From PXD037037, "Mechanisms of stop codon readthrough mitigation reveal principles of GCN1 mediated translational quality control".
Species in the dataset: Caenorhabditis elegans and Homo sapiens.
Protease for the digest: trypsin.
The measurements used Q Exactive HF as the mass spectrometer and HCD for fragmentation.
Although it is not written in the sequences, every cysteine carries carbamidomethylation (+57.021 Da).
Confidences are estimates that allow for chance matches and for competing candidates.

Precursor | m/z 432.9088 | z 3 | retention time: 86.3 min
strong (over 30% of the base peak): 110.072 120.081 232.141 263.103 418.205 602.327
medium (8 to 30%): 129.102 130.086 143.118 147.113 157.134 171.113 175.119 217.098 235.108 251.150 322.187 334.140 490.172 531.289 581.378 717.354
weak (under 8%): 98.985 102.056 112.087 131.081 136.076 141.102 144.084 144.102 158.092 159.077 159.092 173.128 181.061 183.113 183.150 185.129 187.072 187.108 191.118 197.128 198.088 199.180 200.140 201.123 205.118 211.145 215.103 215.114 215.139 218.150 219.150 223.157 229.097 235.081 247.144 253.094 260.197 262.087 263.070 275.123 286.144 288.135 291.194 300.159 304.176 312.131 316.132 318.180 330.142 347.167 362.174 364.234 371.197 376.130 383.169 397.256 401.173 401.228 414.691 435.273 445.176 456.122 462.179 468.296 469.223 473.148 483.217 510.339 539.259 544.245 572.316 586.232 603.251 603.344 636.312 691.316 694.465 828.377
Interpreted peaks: 147.113 -> y1, 260.197 -> y2, 397.256 -> y3, 510.339 -> y4, 581.378 -> y5, 291.194 -> y5^2, 694.465 -> y6, 262.087 -> b2, 376.130 -> b3, 490.172 -> b4, 603.251 -> b5, 129.102 -> y1-H2O, 130.086 -> y1-NH3, 198.088 -> b2-CH4SO, 312.131 -> b3-CH4SO, 473.148 -> b4-NH3, 539.259 -> b5-CH4SO, 586.232 -> b5-NH3, 462.179 -> a4, 110.072 -> Imm-H
Putative IDs: {"NM[Oxidation]NNLIALHIK": "90%"}
Molecular formula: C56H97N17O16S; Mass error: +2.0 ppm; Share of listed intensity explained: 18%; Cleavages seen: 9 of 10; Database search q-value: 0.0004; From protein: Leucine-rich repeat-containing protein let-4 (sym-1, G5EFP4); Species: Caenorhabditis elegans; Residues whose order the peaks leave open: N1-M2